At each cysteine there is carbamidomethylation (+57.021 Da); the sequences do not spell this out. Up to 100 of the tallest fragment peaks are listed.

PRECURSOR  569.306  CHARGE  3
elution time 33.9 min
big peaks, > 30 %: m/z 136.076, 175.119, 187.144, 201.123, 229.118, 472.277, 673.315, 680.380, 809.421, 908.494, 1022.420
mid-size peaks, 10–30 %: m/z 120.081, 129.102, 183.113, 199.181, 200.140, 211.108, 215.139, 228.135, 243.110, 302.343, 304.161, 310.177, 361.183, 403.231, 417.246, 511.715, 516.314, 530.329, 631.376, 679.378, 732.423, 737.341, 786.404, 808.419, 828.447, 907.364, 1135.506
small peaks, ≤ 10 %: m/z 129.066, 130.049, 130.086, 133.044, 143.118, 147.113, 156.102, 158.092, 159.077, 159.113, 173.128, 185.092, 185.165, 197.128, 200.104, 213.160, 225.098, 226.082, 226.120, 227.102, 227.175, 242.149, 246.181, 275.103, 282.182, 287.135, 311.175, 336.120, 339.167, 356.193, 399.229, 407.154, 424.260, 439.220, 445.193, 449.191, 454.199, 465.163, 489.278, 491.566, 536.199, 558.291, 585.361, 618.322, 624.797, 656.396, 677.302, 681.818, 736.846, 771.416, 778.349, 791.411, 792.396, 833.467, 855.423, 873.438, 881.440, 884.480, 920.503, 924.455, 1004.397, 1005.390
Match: KLNSDDLSTTTLLER (confidence 99%)
Modified residues: none
Calculated monoisotopic mass: 1704.8894 Da
Explained intensity: 17%
Cleavages seen: 10 of 14
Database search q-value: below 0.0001
Neutral mass: 1704.896 Da
What each peak is: 175.119 = y1 +R; 304.161 = y2 +E; 417.246 = y3 +L; 530.329 = y4 +L; 631.376 = y5 +T; 732.423 = y6 +T; 833.467 = y7 +T; 920.503 = y8 +S; 558.291 = b5; 673.315 = b6 +D; 786.404 = b7 +L; 873.438 = b8 +S; 158.092 = y1-NH3; 287.135 = y2-NH3; 399.229 = y3-H2O; 855.423 = b8-H2O
Probable second peptide in the scan: TLQNLIDECEKADR/3 at m/z 568.95, with 215.139 = b2; 361.183 = y3; 489.278 = y4; 618.322 = y5; 778.349 = y6; 1022.420 = y8; 1135.506 = y9

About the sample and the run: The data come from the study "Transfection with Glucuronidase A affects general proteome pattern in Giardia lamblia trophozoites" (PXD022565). Species of origin: Giardia duodenalis assemblage B. Recorded for this sample: strain: WBC6; material: trophozoites; genotype: wild type (untransfected); medium: modified TYI-S-33. Digestion: trypsin. The spectra come from Q Exactive HF, and fragmentation was by HCD.